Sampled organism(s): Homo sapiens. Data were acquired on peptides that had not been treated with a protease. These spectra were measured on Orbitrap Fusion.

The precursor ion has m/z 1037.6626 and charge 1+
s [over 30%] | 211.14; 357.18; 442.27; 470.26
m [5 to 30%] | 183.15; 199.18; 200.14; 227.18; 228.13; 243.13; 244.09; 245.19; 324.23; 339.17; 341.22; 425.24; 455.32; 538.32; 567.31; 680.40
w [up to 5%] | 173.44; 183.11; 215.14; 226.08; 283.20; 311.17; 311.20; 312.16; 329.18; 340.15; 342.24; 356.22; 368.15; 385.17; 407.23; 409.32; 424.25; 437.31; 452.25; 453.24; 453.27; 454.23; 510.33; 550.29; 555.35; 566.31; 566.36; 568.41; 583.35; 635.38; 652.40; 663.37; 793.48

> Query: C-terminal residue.
Leucine or isoleucine, L/I.

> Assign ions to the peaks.
245.19 (y2), 455.32 (y4), 568.41 (y5), 243.13 (b2), 357.18 (b3), 470.26 (b4), 583.35 (b5), 680.40 (b6), 793.48 (b7), 227.18 (y2-H2O), 437.31 (y4-H2O), 452.25 (b4-H2O), 453.24 (b4-NH3), 566.31 (b5-NH3), 663.37 (b6-NH3), 215.14 (a2), 329.18 (a3), 442.27 (a4), 555.35 (a5), 652.40 (a6), 183.15 (int(IP-CO)), 200.14 (int(NI-CO)), 211.14 (int(IP)), 226.08 (int(EN-H2O)), 228.13 (int(NI)), 244.09 (int(EN)), 324.23 (int(IIP)), 341.22 (int(NII))

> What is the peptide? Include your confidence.
IENIIPIII, probability 0.99

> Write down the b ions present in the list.
b2, b3, b4, b5, b6 and b7.

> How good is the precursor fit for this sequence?
The calculated m/z comes out at 1037.6605, for an error of +2.0 ppm.